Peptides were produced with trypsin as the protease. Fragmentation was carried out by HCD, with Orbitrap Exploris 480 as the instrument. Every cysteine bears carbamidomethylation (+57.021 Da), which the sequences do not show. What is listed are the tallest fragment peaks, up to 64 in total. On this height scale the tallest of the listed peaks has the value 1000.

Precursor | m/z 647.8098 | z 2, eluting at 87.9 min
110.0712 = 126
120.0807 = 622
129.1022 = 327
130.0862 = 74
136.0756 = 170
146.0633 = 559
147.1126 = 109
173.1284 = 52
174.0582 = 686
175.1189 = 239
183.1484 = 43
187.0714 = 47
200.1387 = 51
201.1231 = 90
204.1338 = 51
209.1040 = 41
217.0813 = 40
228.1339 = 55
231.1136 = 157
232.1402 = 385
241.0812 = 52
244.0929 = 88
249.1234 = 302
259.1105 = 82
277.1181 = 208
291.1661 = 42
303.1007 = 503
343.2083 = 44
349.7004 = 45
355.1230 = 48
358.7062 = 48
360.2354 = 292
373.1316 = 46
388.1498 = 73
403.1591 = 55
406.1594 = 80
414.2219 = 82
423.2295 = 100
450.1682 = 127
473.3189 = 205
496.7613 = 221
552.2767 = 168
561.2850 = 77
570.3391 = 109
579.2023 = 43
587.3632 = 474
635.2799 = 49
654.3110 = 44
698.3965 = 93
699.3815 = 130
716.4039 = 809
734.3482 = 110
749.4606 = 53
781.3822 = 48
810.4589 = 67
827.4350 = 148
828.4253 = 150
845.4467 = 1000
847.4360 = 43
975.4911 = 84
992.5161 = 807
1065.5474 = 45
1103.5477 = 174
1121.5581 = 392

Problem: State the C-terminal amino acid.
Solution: R, arginine.

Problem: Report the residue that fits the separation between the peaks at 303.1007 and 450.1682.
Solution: Subtraction gives 147.0675, which matches the residue mass of phenylalanine (F) (147.0684).

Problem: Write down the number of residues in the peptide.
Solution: Its length is 10 residues.

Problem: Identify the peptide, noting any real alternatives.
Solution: (+42.01)-MEFEENLKGR
Reliability: 99%

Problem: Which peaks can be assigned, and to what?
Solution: y1 = 175.1189 | y2 = 232.1402 | y3 = 360.2354 | y4 = 473.3189 | y5 = 587.3632 | y6 = 716.4039 | y6^2 = 358.7062 | y7 = 845.4467 | y7^2 = 423.2295 | y8 = 992.5161 | y8^2 = 496.7613 | y9 = 1121.5581 | y9^2 = 561.2850 | b1 = 174.0582 | b2 = 303.1007 | b3 = 450.1682 | y3-NH3 = 343.2083 | y5-NH3 = 570.3391 | y6-H2O = 698.3965 | y6-NH3 = 699.3815 | y6-H2O^2 = 349.7004 | y7-H2O = 827.4350 | y7-NH3 = 828.4253 | y7-H2O^2 = 414.2219 | y8-NH3 = 975.4911 | y9-H2O = 1103.5477 | y9-H2O^2 = 552.2767 | a1 = 146.0633 | internal-NL-CO = 200.1387 | internal-NL = 228.1339 | internal-EN = 244.0929 | internal-EF-CO = 249.1234 | internal-EF = 277.1181 | internal-EFE-H2O = 388.1498 | internal-EFE = 406.1594 | Imm-F = 120.0807

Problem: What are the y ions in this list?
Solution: y1, y2, y3, y4, y5, y6, y7, y8 and y9.

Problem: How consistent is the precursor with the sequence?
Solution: The m/z should be 647.8084 in theory, so the error is +2.1 ppm.

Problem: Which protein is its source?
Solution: ATP-dependent translocase ABCB1 (Abcb1b, P06795), residues 1 to 10.

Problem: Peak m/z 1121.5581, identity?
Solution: m/z 1121.5581: y9, the last 9 residues (EFEENLKGR), charge 1+.